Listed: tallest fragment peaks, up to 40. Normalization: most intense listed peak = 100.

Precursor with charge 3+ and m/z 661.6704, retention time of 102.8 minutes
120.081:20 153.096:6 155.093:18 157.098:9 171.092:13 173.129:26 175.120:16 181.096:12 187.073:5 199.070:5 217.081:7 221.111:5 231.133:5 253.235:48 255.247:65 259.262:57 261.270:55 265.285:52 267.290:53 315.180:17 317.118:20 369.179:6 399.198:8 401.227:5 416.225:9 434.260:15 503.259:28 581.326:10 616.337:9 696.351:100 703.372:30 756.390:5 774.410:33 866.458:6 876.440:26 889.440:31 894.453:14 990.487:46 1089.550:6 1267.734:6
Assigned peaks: b3 696.351 | y10 990.487 | y8 774.410 | y9 889.440 | y7 703.372 | y5 503.259 | b5-H2O 876.440 | Imm-F 120.081 | y1 175.120 | b1 434.260 | b5 894.453 | b2 581.326 | y4 416.225 | y6 616.337 | y4-NH3 399.198 | int TD 217.081 | y11 1089.550 | a5 866.458 | int DA 187.073 | int TD-H2O 199.070 | y8-H2O 756.390
Best match: [TMTpro]-EFDPTVTDASLSGPSR [99%]
Modified residues: a TMTpro tag on the N-terminus
Formula: C79[13C]7H136N20[15N]2O31
Theoretical neutral mass: 1981.9917 Da
Precursor error: -1.2 ppm
Bond coverage: 12 of 15
Observed mass: 1981.989 Da

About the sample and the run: The sample originates from Cricetulus griseus. The proteins were cleaved with trypsin. Which instrument? timsTOF Pro.